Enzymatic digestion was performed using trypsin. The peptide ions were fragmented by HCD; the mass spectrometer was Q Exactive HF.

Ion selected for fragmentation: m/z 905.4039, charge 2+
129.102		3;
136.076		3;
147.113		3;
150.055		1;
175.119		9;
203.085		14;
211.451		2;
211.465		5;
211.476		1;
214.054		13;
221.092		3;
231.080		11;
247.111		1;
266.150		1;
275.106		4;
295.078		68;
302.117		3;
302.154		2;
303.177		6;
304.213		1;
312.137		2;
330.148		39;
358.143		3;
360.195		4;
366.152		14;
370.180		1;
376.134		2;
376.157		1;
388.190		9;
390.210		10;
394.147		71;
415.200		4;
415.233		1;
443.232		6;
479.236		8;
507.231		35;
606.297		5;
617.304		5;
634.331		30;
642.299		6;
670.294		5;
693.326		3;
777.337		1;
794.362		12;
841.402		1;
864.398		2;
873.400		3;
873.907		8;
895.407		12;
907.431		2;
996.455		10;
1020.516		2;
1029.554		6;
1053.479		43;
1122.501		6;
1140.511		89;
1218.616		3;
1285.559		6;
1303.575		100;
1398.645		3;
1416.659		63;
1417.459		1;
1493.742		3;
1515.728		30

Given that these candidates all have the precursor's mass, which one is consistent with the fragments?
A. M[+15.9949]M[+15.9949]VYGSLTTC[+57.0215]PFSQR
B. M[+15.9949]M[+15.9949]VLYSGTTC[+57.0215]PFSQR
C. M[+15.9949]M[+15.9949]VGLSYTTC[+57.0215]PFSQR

B

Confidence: high
Peak labels: immonium Y = 136.076; y1+ = 175.119; b2-CH4SO+ = 231.080; internal M[+15.9949]V = 247.111; b2+ = 295.078; y2+ = 303.177; b3-CH4SO+ = 330.148; internal M[+15.9949]VL = 360.195; a3+ = 366.152; b3-H2O+ = 376.134; y3+ = 390.210; b3+ = 394.147; b4-CH4SO+ = 443.232; a4+ = 479.236; b4+ = 507.231; b5-CH4SO+ = 606.297; y5-NH3+ = 617.304; y5+ = 634.331; a5+ = 642.299; b5+ = 670.294; b6-CH4SO+ = 693.326; y6-NH3+ = 777.337; y6+ = 794.362; prec-CH4SO++ = 873.400; y7+ = 895.407; y8+ = 996.455; y9+ = 1053.479; y10-H2O+ = 1122.501; y10+ = 1140.511; y11-H2O+ = 1285.559; y11+ = 1303.575; y12-H2O+ = 1398.645; y12+ = 1416.659; y13+ = 1515.728